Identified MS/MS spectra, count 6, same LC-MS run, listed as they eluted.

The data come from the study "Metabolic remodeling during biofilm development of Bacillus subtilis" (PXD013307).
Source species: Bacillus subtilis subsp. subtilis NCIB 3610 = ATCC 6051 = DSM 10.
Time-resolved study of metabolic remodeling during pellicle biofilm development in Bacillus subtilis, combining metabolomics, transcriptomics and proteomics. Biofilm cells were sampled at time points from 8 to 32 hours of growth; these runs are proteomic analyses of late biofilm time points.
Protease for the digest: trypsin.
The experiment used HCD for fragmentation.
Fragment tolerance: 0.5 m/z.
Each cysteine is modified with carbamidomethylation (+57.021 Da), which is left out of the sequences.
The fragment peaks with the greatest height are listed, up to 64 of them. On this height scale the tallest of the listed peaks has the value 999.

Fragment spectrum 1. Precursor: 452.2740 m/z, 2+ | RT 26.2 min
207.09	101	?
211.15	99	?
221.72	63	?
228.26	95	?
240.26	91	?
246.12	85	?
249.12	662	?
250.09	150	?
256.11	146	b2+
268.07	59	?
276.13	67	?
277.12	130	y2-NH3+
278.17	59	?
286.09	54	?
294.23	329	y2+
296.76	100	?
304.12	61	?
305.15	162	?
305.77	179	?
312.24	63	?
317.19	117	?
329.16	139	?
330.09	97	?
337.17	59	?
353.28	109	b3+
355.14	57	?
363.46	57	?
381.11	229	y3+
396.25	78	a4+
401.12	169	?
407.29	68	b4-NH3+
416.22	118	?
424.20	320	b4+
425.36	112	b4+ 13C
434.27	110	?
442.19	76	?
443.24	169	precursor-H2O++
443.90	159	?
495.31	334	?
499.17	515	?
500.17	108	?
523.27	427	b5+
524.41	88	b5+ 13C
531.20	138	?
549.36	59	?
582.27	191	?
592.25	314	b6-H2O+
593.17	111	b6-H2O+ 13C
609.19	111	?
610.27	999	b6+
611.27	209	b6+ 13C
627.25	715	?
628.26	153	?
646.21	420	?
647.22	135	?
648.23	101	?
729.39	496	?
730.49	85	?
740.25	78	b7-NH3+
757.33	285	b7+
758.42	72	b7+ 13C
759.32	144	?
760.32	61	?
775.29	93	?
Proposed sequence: RVPAVSFK - almost certain, 99%
Backbone bonds with an ion: 6 of 7 | Taxon: Bacillus subtilis | Precursor neutral mass: 902.533 Da

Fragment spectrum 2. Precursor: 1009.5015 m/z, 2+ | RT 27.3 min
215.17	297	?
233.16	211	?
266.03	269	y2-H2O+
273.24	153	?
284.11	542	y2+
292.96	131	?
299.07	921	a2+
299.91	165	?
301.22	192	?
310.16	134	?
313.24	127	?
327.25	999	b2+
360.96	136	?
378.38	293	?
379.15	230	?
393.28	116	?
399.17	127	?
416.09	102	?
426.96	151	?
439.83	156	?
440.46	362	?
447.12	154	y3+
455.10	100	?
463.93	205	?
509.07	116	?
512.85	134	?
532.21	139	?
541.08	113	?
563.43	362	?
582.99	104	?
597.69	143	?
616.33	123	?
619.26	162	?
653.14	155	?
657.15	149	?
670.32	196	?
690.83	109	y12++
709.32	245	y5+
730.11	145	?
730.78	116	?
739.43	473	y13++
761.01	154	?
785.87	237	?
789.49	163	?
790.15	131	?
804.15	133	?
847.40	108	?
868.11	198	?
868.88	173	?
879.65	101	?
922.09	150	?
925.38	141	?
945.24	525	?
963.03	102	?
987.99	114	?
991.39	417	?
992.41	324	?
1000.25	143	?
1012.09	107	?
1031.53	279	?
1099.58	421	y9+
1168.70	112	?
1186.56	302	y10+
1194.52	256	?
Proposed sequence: YYLTPGHSPGHVVYYHK - almost certain, 99%
Backbone bonds with an ion: 8 of 16 | Taxon: Bacillus subtilis | Precursor neutral mass: 2016.988 Da

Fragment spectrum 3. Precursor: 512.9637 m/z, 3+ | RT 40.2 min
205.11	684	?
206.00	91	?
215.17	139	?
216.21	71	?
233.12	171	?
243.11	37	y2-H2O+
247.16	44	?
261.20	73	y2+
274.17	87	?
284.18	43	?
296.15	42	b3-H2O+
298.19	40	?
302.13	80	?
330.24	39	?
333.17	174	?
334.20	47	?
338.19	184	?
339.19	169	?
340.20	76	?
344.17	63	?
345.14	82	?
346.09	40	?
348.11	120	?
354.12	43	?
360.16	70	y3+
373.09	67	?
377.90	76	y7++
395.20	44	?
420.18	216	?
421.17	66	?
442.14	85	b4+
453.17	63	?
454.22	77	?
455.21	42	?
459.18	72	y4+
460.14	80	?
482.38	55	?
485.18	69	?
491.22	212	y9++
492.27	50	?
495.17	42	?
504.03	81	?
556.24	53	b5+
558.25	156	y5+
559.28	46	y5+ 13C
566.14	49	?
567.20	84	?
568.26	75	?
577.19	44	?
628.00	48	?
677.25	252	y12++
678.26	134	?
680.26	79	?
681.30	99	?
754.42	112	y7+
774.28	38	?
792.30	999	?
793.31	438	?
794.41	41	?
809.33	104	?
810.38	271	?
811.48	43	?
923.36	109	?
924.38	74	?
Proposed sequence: ALEQNLNPVVVVNK - highly likely, 90%
Backbone bonds with an ion: 8 of 13 | Taxon: Bacillus subtilis | Precursor neutral mass: 1535.869 Da

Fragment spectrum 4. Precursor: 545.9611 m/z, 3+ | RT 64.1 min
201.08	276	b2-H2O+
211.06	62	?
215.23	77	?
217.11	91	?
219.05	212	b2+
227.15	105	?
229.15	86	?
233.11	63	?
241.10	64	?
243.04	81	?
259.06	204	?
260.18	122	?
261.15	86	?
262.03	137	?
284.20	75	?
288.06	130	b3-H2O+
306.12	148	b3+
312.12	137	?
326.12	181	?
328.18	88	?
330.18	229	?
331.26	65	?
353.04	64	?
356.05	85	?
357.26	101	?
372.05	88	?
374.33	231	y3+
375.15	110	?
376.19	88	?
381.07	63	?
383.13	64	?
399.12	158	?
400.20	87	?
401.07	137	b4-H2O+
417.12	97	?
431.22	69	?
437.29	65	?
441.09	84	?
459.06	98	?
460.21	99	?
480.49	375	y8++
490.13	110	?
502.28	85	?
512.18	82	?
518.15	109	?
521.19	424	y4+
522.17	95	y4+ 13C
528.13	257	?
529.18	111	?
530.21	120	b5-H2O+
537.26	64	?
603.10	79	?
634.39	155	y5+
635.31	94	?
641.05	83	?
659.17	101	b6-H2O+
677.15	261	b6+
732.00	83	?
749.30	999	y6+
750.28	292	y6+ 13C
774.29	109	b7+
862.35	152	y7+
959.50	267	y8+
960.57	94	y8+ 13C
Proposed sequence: AFSLEEPIDLFNLK - almost certain, 99%
Backbone bonds with an ion: 8 of 13 | Taxon: Bacillus subtilis | Precursor neutral mass: 1634.861 Da

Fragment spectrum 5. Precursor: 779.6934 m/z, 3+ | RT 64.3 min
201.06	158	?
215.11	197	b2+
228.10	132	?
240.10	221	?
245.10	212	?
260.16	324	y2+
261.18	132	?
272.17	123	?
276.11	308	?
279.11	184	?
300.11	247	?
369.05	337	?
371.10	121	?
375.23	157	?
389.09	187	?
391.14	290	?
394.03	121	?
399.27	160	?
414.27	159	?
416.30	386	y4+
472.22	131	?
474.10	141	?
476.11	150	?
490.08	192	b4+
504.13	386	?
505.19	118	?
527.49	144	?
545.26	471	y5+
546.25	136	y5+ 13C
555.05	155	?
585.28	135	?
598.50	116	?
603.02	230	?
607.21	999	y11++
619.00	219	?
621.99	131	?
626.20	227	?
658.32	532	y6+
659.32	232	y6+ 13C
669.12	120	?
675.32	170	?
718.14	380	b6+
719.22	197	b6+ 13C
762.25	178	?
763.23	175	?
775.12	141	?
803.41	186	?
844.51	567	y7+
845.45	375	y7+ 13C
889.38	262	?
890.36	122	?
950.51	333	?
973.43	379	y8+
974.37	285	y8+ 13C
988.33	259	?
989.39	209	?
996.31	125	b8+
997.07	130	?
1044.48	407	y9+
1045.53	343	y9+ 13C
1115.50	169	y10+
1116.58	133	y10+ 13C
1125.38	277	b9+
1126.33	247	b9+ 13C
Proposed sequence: VDCDLDYDEPAAEWLEGVLK - almost certain, 99%
Backbone bonds with an ion: 13 of 19 | Taxon: Bacillus subtilis | Precursor neutral mass: 2336.058 Da

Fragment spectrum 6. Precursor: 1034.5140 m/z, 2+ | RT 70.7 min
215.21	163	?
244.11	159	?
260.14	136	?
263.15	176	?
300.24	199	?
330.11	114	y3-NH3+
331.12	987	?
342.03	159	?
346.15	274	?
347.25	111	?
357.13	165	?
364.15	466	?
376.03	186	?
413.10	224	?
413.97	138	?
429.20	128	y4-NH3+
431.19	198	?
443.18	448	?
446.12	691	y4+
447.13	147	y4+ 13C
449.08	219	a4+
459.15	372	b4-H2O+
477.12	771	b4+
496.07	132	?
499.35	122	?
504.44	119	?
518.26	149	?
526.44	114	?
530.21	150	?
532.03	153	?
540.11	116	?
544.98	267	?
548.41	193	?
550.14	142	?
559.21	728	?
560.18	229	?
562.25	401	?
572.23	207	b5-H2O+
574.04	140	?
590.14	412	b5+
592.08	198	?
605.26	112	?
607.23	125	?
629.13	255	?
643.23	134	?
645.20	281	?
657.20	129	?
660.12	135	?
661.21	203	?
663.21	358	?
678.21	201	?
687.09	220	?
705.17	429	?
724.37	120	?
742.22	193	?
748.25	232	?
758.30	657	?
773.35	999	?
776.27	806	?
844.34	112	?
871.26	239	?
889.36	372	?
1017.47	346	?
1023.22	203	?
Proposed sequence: DVM(+15.99)DLLEDVDFSINVISK - highly likely, 90%
Backbone bonds with an ion: 3 of 17 | Taxon: Bacillus subtilis | Precursor neutral mass: 2067.013 Da